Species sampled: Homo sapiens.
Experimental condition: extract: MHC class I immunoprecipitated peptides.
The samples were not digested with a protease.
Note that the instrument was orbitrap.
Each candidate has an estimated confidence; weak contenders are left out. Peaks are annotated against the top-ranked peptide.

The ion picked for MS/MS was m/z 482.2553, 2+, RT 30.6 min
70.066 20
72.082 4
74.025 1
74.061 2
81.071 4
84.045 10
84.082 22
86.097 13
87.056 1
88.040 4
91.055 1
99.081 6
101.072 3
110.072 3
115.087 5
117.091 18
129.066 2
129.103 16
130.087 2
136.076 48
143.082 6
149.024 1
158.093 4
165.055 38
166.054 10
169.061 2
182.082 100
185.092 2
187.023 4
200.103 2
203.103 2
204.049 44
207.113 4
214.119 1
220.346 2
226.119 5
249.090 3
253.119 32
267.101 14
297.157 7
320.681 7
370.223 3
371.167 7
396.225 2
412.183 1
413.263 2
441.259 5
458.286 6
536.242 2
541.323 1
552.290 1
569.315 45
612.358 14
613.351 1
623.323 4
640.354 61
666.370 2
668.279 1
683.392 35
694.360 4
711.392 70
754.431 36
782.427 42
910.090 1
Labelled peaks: 182.08 y1 | 253.12 y2 | 370.22 b3 | 441.26 b4 | 569.32 b5 | 640.35 b6 | 320.68 b6^2+ | 711.39 b7 | 782.43 b8 | 552.29 b5-NH3 | 623.32 b6-NH3 | 694.36 b7-NH3 | 413.26 a4 | 541.32 a5 | 612.36 a6 | 683.39 a7 | 754.43 a8 | 115.09 int. AA-CO | 143.08 int. AA | 200.10 int. AQ | 214.12 int. VN | 72.08 V immonium | 84.05 Q-NH3 immonium | 87.06 N immonium | 101.07 Q immonium | 136.08 Y immonium
First choice: RVNAQAAAY 0.99
Theoretical neutral mass: 962.4934 Da; Error: +2.8 ppm; Bonds covered: 6 of 8; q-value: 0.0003; Source protein: COP9 signalosome complex subunit 5 (COPS5, Q92905); Position in protein: 106-114; Organism: Homo sapiens